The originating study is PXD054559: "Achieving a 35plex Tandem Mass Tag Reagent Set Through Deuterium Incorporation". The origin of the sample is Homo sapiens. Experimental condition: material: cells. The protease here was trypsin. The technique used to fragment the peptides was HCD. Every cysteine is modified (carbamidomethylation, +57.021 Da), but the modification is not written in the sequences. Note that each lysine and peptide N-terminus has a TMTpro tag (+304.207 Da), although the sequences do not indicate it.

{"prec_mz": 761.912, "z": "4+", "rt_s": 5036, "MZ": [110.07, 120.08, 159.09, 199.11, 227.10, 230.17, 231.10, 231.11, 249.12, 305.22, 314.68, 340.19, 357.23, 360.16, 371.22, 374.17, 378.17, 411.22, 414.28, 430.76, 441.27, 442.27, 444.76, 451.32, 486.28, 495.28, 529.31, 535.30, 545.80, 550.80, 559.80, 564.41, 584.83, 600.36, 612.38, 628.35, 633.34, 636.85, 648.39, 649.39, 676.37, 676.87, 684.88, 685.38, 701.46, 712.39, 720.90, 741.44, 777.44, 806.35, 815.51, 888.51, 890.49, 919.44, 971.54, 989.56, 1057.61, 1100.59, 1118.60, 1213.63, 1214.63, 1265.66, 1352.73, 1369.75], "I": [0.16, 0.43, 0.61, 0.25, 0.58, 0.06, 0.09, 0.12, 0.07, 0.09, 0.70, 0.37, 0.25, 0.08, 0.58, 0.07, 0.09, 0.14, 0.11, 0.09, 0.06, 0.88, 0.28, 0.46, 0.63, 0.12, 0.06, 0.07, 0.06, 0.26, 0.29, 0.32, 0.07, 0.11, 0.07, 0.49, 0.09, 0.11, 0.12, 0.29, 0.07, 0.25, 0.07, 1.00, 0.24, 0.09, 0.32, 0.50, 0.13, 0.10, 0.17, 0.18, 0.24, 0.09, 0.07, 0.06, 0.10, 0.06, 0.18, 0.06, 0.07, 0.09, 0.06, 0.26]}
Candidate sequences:
* HWLFTEFPELAPSQNQNHLK (0.99)
Modified residues: only the fixed ones | Molecular formula: C129[13C]14H212N32[15N]4O37 | Calculated mass: 3043.6165 Da | Share of listed intensity explained: 90% | Bonds covered: 16 of 19 | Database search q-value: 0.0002 | Neutral mass: 3043.619 Da | Residues the ladder does not order: P8-E9, S13-Q14, N15-Q16
Interpreted peaks: [(110.07, "imm. H"), (120.08, "imm. F"), (159.09, "imm. W"), (199.11, "int(PE-CO)"), (227.10, "int(PE)"), (231.10, "int(TE)"), (231.11, "int(FT-H2O)"), (249.12, "int(FT)"), (305.22, "whole tag"), (314.68, "b2++"), (340.19, "int(PEL)"), (360.16, "int(FTE-H2O)"), (371.22, "b3++"), (374.17, "int(EFP)"), (378.17, "int(FTE)"), (411.22, "int(PELA)"), (414.28, "a1+"), (442.27, "b1+"), (444.76, "b4++"), (451.32, "y1+"), (486.28, "b5-H2O++"), (495.28, "b5++"), (529.31, "y6++"), (550.80, "b6-H2O++"), (559.80, "b6++"), (564.41, "y2+"), (584.83, "y7-NH3++"), (600.36, "a2+"), (628.35, "b2+"), (633.34, "b7++"), (636.85, "y8++"), (676.37, "y9-H2O++"), (676.87, "y9-NH3++"), (685.38, "y9++"), (701.46, "y3+"), (712.39, "y10-NH3++"), (720.90, "y10++"), (741.44, "b3+"), (777.44, "y11++"), (815.51, "y4+"), (888.51, "b4+"), (890.49, "y13++"), (971.54, "b5-H2O+"), (989.56, "b5+"), (1057.61, "y6+"), (1100.59, "b6-H2O+"), (1118.60, "b6+"), (1265.66, "b7+"), (1352.73, "y9-NH3+"), (1369.75, "y9+")]